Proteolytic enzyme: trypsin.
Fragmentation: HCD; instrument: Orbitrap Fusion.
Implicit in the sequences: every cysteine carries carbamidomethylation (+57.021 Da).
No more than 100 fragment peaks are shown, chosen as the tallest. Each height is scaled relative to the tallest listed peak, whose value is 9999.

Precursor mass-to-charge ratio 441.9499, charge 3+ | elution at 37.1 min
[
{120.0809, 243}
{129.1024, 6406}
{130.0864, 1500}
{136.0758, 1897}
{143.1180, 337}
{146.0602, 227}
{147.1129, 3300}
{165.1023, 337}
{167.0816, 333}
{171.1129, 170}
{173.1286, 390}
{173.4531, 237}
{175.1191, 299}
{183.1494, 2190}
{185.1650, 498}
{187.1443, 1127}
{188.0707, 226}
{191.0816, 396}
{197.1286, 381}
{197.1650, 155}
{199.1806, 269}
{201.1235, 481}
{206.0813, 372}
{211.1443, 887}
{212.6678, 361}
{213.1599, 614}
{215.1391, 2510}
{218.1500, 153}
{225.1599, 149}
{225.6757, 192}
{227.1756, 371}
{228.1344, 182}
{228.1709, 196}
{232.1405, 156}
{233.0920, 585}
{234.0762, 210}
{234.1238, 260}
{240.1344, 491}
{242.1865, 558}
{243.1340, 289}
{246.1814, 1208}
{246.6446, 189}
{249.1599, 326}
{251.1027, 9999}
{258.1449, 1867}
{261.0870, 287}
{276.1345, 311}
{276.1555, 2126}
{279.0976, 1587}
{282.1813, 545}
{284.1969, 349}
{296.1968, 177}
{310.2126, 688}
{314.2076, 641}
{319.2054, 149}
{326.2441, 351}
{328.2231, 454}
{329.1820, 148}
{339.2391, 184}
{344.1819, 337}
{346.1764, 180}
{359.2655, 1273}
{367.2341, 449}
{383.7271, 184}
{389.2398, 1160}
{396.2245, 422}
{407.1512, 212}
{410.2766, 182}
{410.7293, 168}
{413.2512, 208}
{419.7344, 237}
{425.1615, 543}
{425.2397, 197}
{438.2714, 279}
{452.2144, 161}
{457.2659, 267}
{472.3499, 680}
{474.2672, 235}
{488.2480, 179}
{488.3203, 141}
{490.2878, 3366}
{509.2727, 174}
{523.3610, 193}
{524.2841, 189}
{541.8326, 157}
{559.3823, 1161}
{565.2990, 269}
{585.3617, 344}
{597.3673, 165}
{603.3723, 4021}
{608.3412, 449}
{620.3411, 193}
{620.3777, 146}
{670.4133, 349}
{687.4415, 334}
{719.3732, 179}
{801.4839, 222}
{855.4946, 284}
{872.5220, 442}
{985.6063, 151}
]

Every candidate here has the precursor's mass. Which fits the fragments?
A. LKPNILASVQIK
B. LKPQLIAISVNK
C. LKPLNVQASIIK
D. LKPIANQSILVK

(D)

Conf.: high, 99%
Fragment assignments: 129.1024 -> y1-H2O | 147.1129 -> y1 | 130.0864 -> y1-NH3 | 359.2655 -> y3 | 246.1814 -> y2 | 559.3823 -> y5 | 472.3499 -> y4 | 242.1865 -> b2 | 872.5220 -> y8 | 670.4133 -> y6-NH3 | 687.4415 -> y6 | 855.4946 -> y8-NH3 | 801.4839 -> y7 | 228.1709 -> y2-H2O | 523.3610 -> b5 | 339.2391 -> b3 | 597.3673 -> y11-NH3^2 | 541.8326 -> y10^2 | 218.1500 -> b4-NH3^2 | 985.6063 -> y9 | 319.2054 -> b6^2 | 225.1599 -> b2-NH3 | 620.3777 -> b6-NH3